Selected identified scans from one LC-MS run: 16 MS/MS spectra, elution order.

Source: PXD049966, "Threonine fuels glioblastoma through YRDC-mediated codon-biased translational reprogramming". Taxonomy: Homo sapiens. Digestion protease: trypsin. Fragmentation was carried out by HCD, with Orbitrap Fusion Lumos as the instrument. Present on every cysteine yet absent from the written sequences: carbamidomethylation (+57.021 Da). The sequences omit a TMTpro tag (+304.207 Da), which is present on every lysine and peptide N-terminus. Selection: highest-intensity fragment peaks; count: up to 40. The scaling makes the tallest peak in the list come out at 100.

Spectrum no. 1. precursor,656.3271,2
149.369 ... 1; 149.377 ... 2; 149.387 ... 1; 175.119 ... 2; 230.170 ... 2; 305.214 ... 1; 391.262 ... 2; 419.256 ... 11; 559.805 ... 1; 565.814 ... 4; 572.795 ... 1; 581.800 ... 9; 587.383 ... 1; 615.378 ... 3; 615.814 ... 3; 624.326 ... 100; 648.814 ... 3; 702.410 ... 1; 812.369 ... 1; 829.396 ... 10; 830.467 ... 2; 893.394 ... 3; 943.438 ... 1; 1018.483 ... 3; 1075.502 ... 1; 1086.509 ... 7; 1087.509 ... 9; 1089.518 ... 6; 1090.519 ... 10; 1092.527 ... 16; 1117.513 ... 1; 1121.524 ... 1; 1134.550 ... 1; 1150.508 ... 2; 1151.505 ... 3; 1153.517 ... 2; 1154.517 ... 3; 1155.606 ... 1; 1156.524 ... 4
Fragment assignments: y1 +R (175.119), y7 (893.394), b1 +N (419.256), b3 +PV (615.378), b4 +S (702.410), b5 +Q (830.467), y7-CH4SO (829.396), a1 (391.262), a3 (587.383), precursor-CH4SO^2 (624.326), tag ion (305.214)
Call: NPVSQCM(ox)R - highly likely, 90%
Bond coverage: 5 of 7; Residues whose order the peaks leave open: P2-V3, C6-M7

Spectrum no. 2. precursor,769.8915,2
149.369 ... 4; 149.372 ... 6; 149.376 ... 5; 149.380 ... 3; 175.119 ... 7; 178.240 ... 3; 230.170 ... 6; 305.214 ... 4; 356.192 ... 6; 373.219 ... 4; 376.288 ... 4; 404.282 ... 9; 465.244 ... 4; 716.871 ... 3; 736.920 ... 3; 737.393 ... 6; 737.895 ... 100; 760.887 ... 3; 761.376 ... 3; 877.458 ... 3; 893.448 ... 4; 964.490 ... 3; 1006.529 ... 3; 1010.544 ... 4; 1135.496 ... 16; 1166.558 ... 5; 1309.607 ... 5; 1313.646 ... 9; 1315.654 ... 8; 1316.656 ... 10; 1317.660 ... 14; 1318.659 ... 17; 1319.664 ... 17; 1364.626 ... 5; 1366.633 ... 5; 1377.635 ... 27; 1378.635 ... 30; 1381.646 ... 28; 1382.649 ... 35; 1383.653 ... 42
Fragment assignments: y1 +R (175.119), y3 +PT (373.219), y9 (1135.496), b1 +V (404.282), b5 (893.448), b6 +L (1006.529), b7 +C (1166.558), y3-NH3 (356.192), a1 (376.288), precursor-H2O^2 (760.887), precursor-NH3^2 (761.376), tag ion (305.214)
Call: VSQCNLCPTR - highly likely, 90%
Bond coverage: 5 of 9; Residues whose order the peaks leave open: S2-N5, P8-T9

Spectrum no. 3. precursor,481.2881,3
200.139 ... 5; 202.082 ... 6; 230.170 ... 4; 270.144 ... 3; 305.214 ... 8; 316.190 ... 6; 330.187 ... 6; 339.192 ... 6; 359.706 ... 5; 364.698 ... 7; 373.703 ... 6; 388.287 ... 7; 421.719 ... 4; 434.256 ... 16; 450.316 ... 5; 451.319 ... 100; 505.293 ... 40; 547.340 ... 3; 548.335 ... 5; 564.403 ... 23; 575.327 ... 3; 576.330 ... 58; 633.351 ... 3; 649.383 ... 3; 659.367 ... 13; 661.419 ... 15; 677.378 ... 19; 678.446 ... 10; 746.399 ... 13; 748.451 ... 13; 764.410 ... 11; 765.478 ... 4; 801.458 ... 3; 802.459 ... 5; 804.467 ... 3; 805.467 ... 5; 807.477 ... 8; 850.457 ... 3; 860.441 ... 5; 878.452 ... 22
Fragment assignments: y1 +K (451.319), y2 +L (564.403), y3 +N (678.446), y4 +S (765.478), b1 +E (434.256), b2 +A (505.293), b3 +A (576.330), b4 +T (677.378), b5 +S (764.410), b6 +N (878.452), y3-NH3 (661.419), y4-NH3 (748.451), b4-H2O (659.367), b5-H2O (746.399), b6-H2O (860.441), a3 (548.335), a4 (649.383), a6 (850.457), int SN (202.082), tag ion (305.214)
Call: EAATSNLK - almost certain, 99%
Bond coverage: 7 of 7; Residues whose order the peaks leave open: none

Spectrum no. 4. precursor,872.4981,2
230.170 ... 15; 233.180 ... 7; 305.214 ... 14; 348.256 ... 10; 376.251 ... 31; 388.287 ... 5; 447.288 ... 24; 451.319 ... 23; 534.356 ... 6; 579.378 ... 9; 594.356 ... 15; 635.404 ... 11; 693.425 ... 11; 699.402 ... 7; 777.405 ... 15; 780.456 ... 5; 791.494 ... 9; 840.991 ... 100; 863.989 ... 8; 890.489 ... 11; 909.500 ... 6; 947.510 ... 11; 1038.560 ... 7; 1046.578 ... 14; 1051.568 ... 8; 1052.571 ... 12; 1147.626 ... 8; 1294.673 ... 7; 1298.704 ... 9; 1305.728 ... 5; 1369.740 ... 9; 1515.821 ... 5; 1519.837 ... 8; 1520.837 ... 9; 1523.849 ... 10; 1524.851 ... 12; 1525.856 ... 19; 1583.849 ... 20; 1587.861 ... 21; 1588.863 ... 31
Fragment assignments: y1 +K (451.319), y2 +Q (579.378), y6 (1051.568), b1 +A (376.251), b2 +A (447.288), b3 +F (594.356), b4 +V (693.425), b5 +S (780.456), b6 +E (909.500), y5-NH3 (947.510), a1 (348.256), precursor-NH3^2 (863.989), tag ion (305.214)
Call: AAFVSEQQQK - almost certain, 99%
Bond coverage: 8 of 9; Residues whose order the peaks leave open: none
Looks chimeric with: AAGSGELGVTM(ox)K (2+, m/z 872.99): y3 (699.402), b6 (777.405), b7 (890.489), b9 (1046.578), b10 (1147.626)

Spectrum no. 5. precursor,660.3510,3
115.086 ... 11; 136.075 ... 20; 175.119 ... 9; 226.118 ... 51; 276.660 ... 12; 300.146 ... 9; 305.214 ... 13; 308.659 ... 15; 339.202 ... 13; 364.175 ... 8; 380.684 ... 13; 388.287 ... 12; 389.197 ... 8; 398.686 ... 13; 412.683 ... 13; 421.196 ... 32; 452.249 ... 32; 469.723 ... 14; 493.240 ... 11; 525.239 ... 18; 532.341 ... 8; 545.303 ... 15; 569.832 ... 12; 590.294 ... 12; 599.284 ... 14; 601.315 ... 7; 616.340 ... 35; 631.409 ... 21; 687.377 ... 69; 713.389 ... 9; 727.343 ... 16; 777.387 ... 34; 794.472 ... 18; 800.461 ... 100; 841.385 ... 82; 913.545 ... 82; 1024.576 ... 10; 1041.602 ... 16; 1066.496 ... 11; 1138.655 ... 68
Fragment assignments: y1 +R (175.119), y4 +LQE (545.303), y5 +A (616.340), y6 +A (687.377), y7 +L (800.461), y8 +I (913.545), y9 +Q (1041.602), y10 +P (1138.655), y10^2 (569.832), b1 +M(ox) (452.249), b2 +M(ox) (599.284), b3 +Q (727.343), b4 +N (841.385), b6 +PQ (1066.496), y9-NH3 (1024.576), b4-CH4SO (777.387), int PQ (226.118), int PQI (339.202), tag ion (305.214)
Call: M(ox)M(ox)QNPQILAALQER - almost certain, 99%
Bond coverage: 11 of 13; Residues whose order the peaks leave open: L11-E13

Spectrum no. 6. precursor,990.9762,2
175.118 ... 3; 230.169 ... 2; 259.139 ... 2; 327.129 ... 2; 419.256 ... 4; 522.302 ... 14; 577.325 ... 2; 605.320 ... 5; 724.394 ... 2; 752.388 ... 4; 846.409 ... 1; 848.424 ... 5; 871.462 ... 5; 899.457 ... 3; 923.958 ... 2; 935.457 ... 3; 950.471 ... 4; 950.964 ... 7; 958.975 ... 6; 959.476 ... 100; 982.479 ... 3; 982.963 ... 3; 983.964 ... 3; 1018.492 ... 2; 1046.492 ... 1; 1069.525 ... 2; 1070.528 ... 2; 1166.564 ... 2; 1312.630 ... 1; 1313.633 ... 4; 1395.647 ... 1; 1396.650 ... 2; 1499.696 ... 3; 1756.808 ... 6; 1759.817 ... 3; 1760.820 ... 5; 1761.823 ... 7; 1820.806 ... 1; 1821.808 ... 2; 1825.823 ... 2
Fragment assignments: y1 +R (175.118), y4 +FVT (522.302), y7 +PND (848.424), y8 +S (935.457), b1 +N (419.256), b3 +GE (605.320), b4 +F (752.388), b5 +F (899.457), b6 +M(ox) (1046.492), y2-NH3 (259.139), y11-CH4SO (1312.630), b7-CH4SO (1069.525), b10-CH4SO (1395.647), a3 (577.325), a4 (724.394), a5 (871.462), a6 (1018.492), precursor-CH4SO^2 (958.975), int PND (327.129), b7-CH4SO+i (1070.528), b10-CH4SO+i (1396.650)
Call: NGEFFM(ox)SPNDFVTR - almost certain, 99%
Bond coverage: 8 of 13; Residues whose order the peaks leave open: G2-E3, P8-D10, F11-T13

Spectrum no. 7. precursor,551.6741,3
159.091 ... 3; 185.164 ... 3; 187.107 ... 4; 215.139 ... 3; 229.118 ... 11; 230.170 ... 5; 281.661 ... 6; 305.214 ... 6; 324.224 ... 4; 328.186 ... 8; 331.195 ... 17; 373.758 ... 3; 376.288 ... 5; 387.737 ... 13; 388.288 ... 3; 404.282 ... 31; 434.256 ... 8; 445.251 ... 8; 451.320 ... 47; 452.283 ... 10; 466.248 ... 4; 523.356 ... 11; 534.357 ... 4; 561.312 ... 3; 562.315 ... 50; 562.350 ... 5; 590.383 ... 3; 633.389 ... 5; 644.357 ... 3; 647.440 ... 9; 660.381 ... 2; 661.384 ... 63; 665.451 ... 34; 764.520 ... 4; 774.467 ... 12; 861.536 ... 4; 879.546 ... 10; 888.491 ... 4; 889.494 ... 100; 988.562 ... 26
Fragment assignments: y1 +K (451.320), y3 +LT (665.451), y4 +V (764.520), y5 +D (879.546), b1 +E (434.256), b2 +Q (562.315), b3 +V (661.384), b4 +L (774.467), b5 +D (889.494), b6 +V (988.562), y2-H2O (534.357), y3-H2O (647.440), y3-H2O^2 (324.224), y4-H2O^2 (373.758), y5-H2O (861.536), b3-NH3 (644.357), a3 (633.389), int LT (215.139), int LD (229.118), int VLD (328.186), tag ion (305.214)
Call: EQVLDVLTK - almost certain, 99%
Bond coverage: 7 of 8; Residues whose order the peaks leave open: L7-T8

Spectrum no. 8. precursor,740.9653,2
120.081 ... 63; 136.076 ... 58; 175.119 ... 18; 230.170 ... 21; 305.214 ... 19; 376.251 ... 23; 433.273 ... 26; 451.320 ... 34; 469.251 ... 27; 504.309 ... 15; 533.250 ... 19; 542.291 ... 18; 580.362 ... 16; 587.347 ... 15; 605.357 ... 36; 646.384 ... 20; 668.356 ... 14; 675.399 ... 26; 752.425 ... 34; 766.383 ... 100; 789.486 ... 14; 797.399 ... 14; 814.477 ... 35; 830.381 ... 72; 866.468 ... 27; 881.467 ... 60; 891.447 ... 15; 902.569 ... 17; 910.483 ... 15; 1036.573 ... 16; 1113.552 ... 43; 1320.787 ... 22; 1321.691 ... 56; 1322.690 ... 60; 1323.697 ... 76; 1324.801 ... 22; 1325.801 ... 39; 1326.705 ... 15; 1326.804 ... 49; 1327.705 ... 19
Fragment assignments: y1 +K (451.320), y2 +E (580.362), b1 +A (376.251), b4 +LAD (675.399), tag ion (305.214)
Call: ALADLIEK - highly likely, 90%
Bond coverage: 4 of 7; Residues whose order the peaks leave open: L2-D4

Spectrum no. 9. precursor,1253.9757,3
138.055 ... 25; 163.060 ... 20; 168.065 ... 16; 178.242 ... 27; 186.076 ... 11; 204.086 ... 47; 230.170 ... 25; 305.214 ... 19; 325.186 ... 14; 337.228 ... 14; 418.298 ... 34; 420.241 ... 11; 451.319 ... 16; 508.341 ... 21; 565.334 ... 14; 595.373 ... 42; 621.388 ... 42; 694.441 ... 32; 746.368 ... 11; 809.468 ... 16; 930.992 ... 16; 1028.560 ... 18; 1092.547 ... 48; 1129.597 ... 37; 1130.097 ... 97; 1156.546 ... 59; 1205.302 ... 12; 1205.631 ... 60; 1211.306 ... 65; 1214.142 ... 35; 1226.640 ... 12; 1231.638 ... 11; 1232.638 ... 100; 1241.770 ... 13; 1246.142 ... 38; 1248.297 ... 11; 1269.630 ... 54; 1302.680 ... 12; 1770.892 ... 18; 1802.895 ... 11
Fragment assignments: y1 +K (451.319), y2 +G (508.341), y3 +S (595.373), y4 +V (694.441), y5 +D (809.468), y6 +K (1241.770), y6^2 (621.388), y16^2 (1246.142), y17^2 +L (1302.680), b1 +L (418.298), b2 +M(ox) (565.334), b8 (1156.546), b9 +L (1269.630), y16-CH4SO^2 (1214.142), b8-CH4SO (1092.547), b9-CH4SO (1205.631), precursor-CH4SO^3 (1232.638), precursor-NH3^3 (1248.297), int PLN (325.186), tag ion (305.214)
Call: LM(ox)SSNSTDLPLNIECFM(ox)NDKDVSGK - highly likely, 90%
Bond coverage: 10 of 24; Residues whose order the peaks leave open: S3-D8, P10-D19

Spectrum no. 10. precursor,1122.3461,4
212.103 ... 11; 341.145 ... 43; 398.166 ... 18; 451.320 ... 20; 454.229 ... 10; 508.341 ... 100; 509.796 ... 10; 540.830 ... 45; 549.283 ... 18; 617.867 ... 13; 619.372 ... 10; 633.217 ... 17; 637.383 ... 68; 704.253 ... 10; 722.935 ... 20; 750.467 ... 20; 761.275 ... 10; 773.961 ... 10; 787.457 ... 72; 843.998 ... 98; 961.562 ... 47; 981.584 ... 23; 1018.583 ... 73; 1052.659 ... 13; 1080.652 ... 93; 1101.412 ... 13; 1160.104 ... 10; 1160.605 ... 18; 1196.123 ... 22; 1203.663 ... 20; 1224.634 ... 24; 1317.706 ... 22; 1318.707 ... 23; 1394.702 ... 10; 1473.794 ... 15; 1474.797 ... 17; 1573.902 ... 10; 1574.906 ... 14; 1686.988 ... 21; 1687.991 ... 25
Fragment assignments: y1 +K (451.320), y2 +G (508.341), y3 +E (637.383), y4 +L (750.467), y6 +PN (961.562), y7 +G (1018.583), y7^2 (509.796), y9 +GQ (1203.663), y10 +N (1317.706), y12 +GV (1473.794), b2 +ED (549.283), b3 +K (981.584), b4 +V (1080.652), b4^2 (540.830), b6^2 +PG (617.867), b8^2 +PL (722.935), b9 +E (1573.902), b9^2 (787.457), b10 +I (1686.988), b10^2 (843.998), b16^2 (1160.104), y3-H2O (619.372), a4 (1052.659), int PN (212.103), int DAGP (341.145), int PNLE (454.229), int PSGM(ox)ED (633.217), b16^2+i (1160.605), y10+i (1318.707), y12+i (1474.797), b9+i (1574.906), b10+i (1687.991)
Call: EDKVPGPLEIPSGM(ox)EDAGPGADIIGVNGQGPNLEGK - highly likely, 90%
Bond coverage: 17 of 35; Residues whose order the peaks leave open: E1-D2, P5-G6, P7-L8, P11-D16, A17-I24, G25-V26, G28-Q29, P31-N32

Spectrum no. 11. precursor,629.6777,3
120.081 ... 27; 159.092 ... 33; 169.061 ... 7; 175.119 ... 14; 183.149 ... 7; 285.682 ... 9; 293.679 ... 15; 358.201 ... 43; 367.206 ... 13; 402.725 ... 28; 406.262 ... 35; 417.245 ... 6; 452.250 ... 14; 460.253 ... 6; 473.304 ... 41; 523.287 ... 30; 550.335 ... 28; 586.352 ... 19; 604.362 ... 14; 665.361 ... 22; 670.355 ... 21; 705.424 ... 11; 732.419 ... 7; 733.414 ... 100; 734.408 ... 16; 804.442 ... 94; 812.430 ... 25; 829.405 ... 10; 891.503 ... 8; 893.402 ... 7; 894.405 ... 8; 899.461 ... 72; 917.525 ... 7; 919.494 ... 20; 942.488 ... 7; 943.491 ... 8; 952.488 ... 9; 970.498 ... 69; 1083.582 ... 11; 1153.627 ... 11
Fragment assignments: y1 +R (175.119), y4 +YIV (550.335), y5 +D (665.361), y6 +F (812.430), y7 +S (899.461), y8 +A (970.498), y9 +L (1083.582), b1 +T (406.262), b3 +PT (604.362), b5 +EA (804.442), b6 +L (917.525), y8-H2O (952.488), b3-H2O (586.352), imm. F (120.081)
Call: TPTEALASFDYIVR - almost certain, 99%
Bond coverage: 9 of 13; Residues whose order the peaks leave open: P2-T3, E4-A5, Y11-V13

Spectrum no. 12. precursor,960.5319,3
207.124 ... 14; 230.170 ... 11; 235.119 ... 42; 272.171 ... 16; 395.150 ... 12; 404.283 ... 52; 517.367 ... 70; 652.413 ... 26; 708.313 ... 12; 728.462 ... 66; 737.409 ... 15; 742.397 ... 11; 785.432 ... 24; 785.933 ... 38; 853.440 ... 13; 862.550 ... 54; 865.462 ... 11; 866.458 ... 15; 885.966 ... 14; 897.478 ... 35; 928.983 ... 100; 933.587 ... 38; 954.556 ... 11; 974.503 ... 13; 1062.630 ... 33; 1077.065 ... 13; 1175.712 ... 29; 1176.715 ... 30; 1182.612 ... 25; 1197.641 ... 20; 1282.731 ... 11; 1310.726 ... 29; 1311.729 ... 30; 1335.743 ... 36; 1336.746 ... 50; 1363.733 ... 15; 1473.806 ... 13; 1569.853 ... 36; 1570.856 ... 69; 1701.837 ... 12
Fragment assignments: y2 +PR (272.171), y6 (652.413), y8 +PL (862.550), y9 +A (933.587), y10 +E (1062.630), y11 +L (1175.712), y12 +C (1335.743), y14 +PH (1569.853), y14^2 (785.432), b1 +V (404.283), b2 +L (517.367), b4 +PN (728.462), b6 +PE (954.556), b9 +GEG (1197.641), b10 +L (1310.726), a10 (1282.731), int PH-CO (207.124), int PH (235.119), int PHC (395.150), int PHCLEA (708.313), y14^2+i (785.933), y11+i (1176.715), b10+i (1311.729), y12+i (1336.746)
Call: VLPNPEGEGLPHCLEAPLPAVLPR - almost certain, 99%
Bond coverage: 13 of 23; Residues whose order the peaks leave open: P3-N4, P5-E6, G7-G9, P11-H12, P17-L18, P19-L22, P23-R24

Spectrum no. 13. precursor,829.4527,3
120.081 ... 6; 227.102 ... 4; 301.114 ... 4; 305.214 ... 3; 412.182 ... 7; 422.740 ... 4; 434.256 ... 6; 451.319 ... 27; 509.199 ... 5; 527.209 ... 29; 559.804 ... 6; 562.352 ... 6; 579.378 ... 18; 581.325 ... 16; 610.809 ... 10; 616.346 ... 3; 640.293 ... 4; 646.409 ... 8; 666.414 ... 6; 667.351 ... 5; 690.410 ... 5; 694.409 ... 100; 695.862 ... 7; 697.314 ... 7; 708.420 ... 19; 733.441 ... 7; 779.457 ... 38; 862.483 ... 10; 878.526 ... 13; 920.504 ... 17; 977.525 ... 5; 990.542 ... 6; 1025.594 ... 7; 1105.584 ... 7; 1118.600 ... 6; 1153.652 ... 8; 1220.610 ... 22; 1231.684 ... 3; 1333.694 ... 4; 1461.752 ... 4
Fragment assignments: y1 +K (451.319), y2 +Q (579.378), y3 +E (708.420), y4 +A (779.457), y5 +V (878.526), y6 +F (1025.594), y8 +GA (1153.652), b1 +E (434.256), b2 +F (581.325), b3 +L (694.409), b5 +PE (920.504), b6 +G (977.525), b7 +Q (1105.584), b8 +D (1220.610), b9 +I (1333.694), b11 +GA (1461.752), y2-NH3 (562.352), y3-H2O (690.410), a3 (666.414), int PE (227.102), int GQD (301.114), int PEGQ (412.182), int PEGQD (527.209), int PEGQDI (640.293), imm. F (120.081), tag ion (305.214)
Call: EFLPEGQDIGAFVAEQK - almost certain, 99%
Bond coverage: 14 of 16; Residues whose order the peaks leave open: P4-E5, G10-A11

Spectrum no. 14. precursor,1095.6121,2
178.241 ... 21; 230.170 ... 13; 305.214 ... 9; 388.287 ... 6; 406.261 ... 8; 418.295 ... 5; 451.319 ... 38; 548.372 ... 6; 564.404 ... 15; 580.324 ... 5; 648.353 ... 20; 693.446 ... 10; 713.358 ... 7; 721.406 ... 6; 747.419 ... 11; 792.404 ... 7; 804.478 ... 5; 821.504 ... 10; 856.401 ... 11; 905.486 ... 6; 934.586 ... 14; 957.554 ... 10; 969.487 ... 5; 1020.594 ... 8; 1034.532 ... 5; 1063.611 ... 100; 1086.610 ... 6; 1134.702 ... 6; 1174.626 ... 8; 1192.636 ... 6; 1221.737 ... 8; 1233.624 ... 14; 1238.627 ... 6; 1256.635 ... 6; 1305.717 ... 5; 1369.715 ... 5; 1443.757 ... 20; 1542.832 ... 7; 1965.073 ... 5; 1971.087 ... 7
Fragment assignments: y1 +K (451.319), y2 +L (564.404), y3 +E (693.446), y4 +Q (821.504), y5 +L (934.586), y7 +SI (1134.702), y8 +S (1221.737), b1 +T (406.261), b3 +SS (580.324), b5 +M(ox)E (856.401), b6 +I (969.487), b9 +SSI (1256.635), b10 +L (1369.715), y4-NH3 (804.478), b5-CH4SO (792.404), b6-CH4SO (905.486), b9-CH4SO (1192.636), b9-H2O (1238.627), b10-CH4SO (1305.717), precursor-CH4SO^2 (1063.611), precursor-H2O^2 (1086.610), tag ion (305.214)
Call: TSSM(ox)EISSILQELK - almost certain, 99%
Bond coverage: 10 of 13; Residues whose order the peaks leave open: M4-E5, S8-I9

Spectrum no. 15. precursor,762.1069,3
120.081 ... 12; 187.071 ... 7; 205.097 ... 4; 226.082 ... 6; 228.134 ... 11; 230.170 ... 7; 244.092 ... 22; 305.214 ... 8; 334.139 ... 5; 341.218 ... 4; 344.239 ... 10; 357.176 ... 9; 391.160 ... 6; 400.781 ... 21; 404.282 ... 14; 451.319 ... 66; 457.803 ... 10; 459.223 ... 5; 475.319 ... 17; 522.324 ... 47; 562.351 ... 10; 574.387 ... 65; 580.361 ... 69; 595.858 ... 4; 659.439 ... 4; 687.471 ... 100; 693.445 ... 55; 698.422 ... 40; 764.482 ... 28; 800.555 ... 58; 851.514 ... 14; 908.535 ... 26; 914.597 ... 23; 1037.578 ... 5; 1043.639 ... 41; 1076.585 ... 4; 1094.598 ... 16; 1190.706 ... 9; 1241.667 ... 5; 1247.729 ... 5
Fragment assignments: y1 +K (451.319), y2 +E (580.361), y3 +L (693.445), y4 +A (764.482), y5 +S (851.514), y6 +G (908.535), y7 +E (1037.578), y8 +G (1094.598), y9 +F (1241.667), b1 +V (404.282), b2 +A (475.319), b3 +V (574.387), b4 +I (687.471), b5 +L (800.555), b6 +N (914.597), b7 +E (1043.639), b8 +F (1190.706), b9 +G (1247.729), y2-H2O (562.351), y8-H2O (1076.585), int GE (187.071), int FG (205.097), int NE-H2O (226.082), int LN (228.134), int NE (244.092), int EFG (334.139), int ILN (341.218), int LNE (357.176), int NEF (391.160), imm. F (120.081), tag ion (305.214)
Call: VAVILNEFGEGSALEK - almost certain, 99%
Bond coverage: 15 of 15; Residues whose order the peaks leave open: none

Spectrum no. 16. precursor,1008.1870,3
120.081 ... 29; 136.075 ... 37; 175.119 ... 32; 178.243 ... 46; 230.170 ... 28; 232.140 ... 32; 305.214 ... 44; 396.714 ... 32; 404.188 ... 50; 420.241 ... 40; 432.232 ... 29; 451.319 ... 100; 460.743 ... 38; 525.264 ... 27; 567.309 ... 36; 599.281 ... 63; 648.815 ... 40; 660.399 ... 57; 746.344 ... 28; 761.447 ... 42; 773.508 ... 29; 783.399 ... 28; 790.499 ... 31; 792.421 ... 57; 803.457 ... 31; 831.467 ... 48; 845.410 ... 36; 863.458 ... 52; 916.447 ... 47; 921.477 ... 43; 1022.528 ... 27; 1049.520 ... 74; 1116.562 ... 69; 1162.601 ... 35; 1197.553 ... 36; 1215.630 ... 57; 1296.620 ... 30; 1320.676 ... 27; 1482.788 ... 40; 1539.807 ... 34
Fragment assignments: y1 +R (175.119), y2 +G (232.140), y4 +GD (404.188), y7 +VQD (746.344), y8 +V (845.410), y9 +A (916.447), y11 +SI (1116.562), y12 +V (1215.630), y15 +PGL (1482.788), y16 +G (1539.807), b1 +D (420.241), b2 +F (567.309), b5 +PGA (792.421), b6 +A (863.458), b8 +GE (1049.520), b9 +I (1162.601), b11 +SA (1320.676), imm. F (120.081), imm. Y (136.075), tag ion (305.214)
Call: DFPGAAGEISAYGPGLVSIAVVQDGDGR - almost certain, 99%
Bond coverage: 17 of 27; Residues whose order the peaks leave open: P3-A5, G7-E8, S10-A11, P14-L16, S18-I19, V22-D24, G25-D26